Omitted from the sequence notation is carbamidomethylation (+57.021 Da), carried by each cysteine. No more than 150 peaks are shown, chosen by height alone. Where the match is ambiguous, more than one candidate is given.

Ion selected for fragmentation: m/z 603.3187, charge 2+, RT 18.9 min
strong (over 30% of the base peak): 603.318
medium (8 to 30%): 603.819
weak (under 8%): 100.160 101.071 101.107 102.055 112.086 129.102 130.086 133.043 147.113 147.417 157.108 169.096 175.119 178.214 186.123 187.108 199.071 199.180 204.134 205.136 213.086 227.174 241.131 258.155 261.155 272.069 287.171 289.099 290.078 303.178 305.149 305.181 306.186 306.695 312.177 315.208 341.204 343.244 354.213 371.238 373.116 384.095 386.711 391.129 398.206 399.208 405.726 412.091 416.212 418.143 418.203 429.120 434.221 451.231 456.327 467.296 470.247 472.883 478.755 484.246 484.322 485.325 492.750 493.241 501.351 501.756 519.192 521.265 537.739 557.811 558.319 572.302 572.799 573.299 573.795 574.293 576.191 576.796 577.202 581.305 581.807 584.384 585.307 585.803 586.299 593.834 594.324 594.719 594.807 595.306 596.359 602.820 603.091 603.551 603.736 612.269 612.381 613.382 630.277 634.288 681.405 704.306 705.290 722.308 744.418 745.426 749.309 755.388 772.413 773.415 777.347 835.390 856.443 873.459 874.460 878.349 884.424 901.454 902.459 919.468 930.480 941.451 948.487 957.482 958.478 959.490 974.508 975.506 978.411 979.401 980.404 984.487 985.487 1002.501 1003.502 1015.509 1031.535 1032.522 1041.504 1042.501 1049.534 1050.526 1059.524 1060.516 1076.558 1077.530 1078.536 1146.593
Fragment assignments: y(1) 147.113, y(2) 204.134, y(3) 305.181, y(4) 434.221, y(6) 722.308, y(7) 835.390, y(7)++ 418.203, y(8) 948.487, y(9) 1049.534, b(2) 258.155, b(3) 371.238, b(4) 484.322, b(5) 612.381, b(5)++ 306.695, b(6) 772.413, b(6)++ 386.711, b(7) 901.454, b(7)++ 451.231, b(8) 1002.501, b(8)++ 501.756, b(9) 1059.524, y(1)-H2O 129.102, y(1)-NH3 130.086, y(2)-H2O 186.123, y(2)-NH3 187.108, y(3)-H2O 287.171, y(4)-H2O 416.212, y(6)-H2O 704.306, y(6)-NH3 705.290, y(8)-H2O 930.480, b(2)-NH3 241.131, b(3)-NH3 354.213, b(4)-NH3 467.296, b(6)-NH3 755.388, b(7)-NH3 884.424, b(8)-H2O 984.487, b(8)-H2O++ 492.750, b(8)-NH3++ 493.241, b(9)-H2O 1041.504, b(9)-NH3 1042.501, b(9)-H2O++ 521.265, a(3) 343.244, a(4) 456.327, a(5) 584.384, a(6) 744.418, a(7) 873.459, a(8) 974.508, a(9) 1031.535, precursor-NH3++ 594.807, precursor++ 603.318, internal-LL-CO 199.180, internal-LL 227.174, internal-CE-H2O 272.069, internal-QC 289.099, internal-CE 290.078, internal-CET-H2O 373.116, internal-CET 391.129, internal-QCE 418.143, internal-QCET 519.192, immonium Q 101.071, immonium K 101.107, immonium E 102.055, immonium R-NH3 112.086, immonium C(cam) 133.043, y(2) isotope 205.136, y(3) isotope 306.186, b(4) isotope 485.325, precursor-NH3++ isotope 595.306, precursor++ isotope 603.819, b(5) isotope 613.382, a(6) isotope 745.426, b(6) isotope 773.415, a(7) isotope 874.460, b(7) isotope 902.459, a(8) isotope 975.506, b(8)-H2O isotope 985.487, b(8) isotope 1003.502, a(9) isotope 1032.522, y(9) isotope 1050.526, b(9) isotope 1060.516
Putative peptide: RTLLQCETGK
How sure: 0.99
Calculated monoisotopic mass: 1204.6234 Da
Error: -0.5 ppm
Bond coverage: 9 of 9
Observed mass: 1204.623 Da
Residues the ladder does not order: none

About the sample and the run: Sample conditions: run type: standard; material: synthetic tryptic peptide pool. These are HCD spectra acquired on Orbitrap Fusion ETD. These are synthetic peptides, not a digest.